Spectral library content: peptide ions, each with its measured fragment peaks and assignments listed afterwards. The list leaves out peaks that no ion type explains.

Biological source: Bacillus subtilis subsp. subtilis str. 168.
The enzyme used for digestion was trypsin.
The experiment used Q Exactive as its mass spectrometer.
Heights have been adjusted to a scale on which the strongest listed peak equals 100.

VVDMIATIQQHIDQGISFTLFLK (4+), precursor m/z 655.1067
101.0715 5 Q immonium
120.0811 53 F immonium
129.1019 12 y1-H2O+
130.0865 13 y1-NH3+
147.1129 21 y1+
171.1494 100 a2+
185.1290 6 internal IA
187.1437 12 internal TI-CO
199.1436 41 b2+
201.1240 8 internal IS
207.1129 23 internal SF-CO
215.1022 5 internal VD
215.1385 11 internal TI
219.0789 31 internal DM-CO
235.1073 7 internal SF
242.1870 5 y2-H2O+
247.0750 40 internal DM
260.1963 15 y2+
314.1714 67 b3+
318.1433 7 internal SFT-H2O
336.1540 6 internal SFT
344.1971 6 internal FTL-H2O
346.1427 9 internal VDM
360.1589 13 internal DMI
362.2060 9 internal FTL
407.2645 25 y3+
445.2093 24 b4+
459.2258 14 internal VDMI
520.3492 15 y4+
621.4004 36 y5+
768.4628 10 y6+
855.4948 83 y7+
1025.5951 6 y9+
Posterior probability: 99%